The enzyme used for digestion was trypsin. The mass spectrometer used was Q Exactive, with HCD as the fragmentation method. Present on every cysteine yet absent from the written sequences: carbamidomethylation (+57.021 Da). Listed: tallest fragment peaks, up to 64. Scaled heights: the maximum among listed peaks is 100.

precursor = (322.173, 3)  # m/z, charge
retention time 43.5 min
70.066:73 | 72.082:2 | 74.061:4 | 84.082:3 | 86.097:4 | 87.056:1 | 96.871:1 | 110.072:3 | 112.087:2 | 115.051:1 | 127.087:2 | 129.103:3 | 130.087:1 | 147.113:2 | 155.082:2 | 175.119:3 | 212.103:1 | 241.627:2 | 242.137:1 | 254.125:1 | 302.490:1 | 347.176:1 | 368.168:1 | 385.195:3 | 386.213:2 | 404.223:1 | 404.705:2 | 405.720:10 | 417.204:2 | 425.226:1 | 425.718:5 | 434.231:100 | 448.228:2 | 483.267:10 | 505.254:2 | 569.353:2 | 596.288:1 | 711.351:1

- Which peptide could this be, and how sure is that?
  PGGNRPGGPR
Confidence: firm, 99%

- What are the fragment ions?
  175.12 -> y_1, 386.21 -> y_4, 483.27 -> y_5, 242.14 -> y_5++, 405.72 -> y_8++, 434.23 -> y_9++, 155.08 -> b_2, 212.10 -> b_3, 241.63 -> b_5++, 347.18 -> b_8++, 425.72 -> y_9-NH3++, 127.09 -> a_2, 115.05 -> int(GG), 385.20 -> int(GGNR), 425.23 -> int(GNRP), 70.07 -> Imm-P, 87.06 -> Imm-N, 112.09 -> Imm-R-NH3

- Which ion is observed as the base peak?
  m/z 434.231 is due to y_9++, that is, the last 9 residues (GGNRPGGPR), charge 2+.

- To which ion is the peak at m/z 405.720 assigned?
  The ion y_8++ accounts for m/z 405.720: the last 8 residues (GNRPGGPR), charge 2+.

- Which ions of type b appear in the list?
  b2, b3, b5 and b8.